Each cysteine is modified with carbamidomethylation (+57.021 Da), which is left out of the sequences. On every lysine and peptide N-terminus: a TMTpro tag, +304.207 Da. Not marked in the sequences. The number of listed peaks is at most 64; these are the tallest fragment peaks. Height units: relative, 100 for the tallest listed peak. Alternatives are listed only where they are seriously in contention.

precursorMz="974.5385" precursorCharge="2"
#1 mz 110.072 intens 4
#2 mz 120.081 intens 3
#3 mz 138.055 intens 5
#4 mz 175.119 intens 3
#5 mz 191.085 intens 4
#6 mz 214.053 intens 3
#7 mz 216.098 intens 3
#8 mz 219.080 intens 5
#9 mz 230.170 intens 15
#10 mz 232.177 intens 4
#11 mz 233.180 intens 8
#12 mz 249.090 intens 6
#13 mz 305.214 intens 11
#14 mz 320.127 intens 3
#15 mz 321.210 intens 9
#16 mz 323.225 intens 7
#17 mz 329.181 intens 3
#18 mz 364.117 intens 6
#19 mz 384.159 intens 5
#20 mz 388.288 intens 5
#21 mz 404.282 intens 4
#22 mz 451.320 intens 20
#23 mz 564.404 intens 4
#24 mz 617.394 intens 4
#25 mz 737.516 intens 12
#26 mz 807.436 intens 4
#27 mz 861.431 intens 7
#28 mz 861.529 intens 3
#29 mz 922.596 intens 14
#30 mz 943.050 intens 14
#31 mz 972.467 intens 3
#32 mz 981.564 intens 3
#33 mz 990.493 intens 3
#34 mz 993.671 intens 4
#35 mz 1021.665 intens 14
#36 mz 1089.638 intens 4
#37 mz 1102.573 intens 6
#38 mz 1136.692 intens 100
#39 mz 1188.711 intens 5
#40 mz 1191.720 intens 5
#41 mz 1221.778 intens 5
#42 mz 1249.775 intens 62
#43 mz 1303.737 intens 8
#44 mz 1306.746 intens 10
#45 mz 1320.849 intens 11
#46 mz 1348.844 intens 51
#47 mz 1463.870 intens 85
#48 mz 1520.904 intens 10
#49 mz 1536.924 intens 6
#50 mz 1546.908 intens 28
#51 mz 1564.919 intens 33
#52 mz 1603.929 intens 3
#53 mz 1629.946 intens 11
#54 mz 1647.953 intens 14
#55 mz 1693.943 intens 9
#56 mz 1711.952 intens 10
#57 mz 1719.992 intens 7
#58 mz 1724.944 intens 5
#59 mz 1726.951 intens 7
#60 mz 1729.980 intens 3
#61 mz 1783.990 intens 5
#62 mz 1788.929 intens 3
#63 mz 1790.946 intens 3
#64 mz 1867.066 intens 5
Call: KGQVDLVDTM[Oxidation]AF (high, 99%)
Error: -0.4 ppm
Explained intensity: 68%
Bonds covered: 9 of 11
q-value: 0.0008
From protein: Titin (TTN, A0A9F5I8Y1)
Position in protein: 17944-17955
Measured neutral mass: 1947.062 Da
Cleavage: one end was not made by the enzyme
Residues the ladder does not order: G2-Q3, A11-F12
Fragment assignments:
384.159,y(3)
737.516,b(1)
922.596,b(3)
1021.665,b(4)
1136.692,b(5)
1249.775,b(6)
1348.844,b(7)
1463.870,b(8)
1564.919,b(9)
1711.952,b(10)
1546.908,b(9)-H2O
1647.953,b(10)-CH4SO
1693.943,b(10)-H2O
993.671,a(4)
1221.778,a(6)
1320.849,a(7)
1536.924,a(9)
191.085,internal-M[Oxidation]A-CO
219.080,internal-M[Oxidation]A
249.090,internal-TM[Oxidation]
320.127,internal-TM[Oxidation]A
364.117,internal-DTM[Oxidation]
120.081,F immonium
305.214,tag ion

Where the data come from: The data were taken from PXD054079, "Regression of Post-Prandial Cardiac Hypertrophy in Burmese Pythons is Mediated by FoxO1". Material from Python bivittatus was analysed. Conditions of this sample: material: heart ventricle tissue; mixed: pooled feeding timepoints (TMT multiplex). The enzyme used for digestion was trypsin. Acquisition was done on Q Exactive HF-X. Where isotope peaks gave a fragment's charge, it was converted to its singly charged m/z.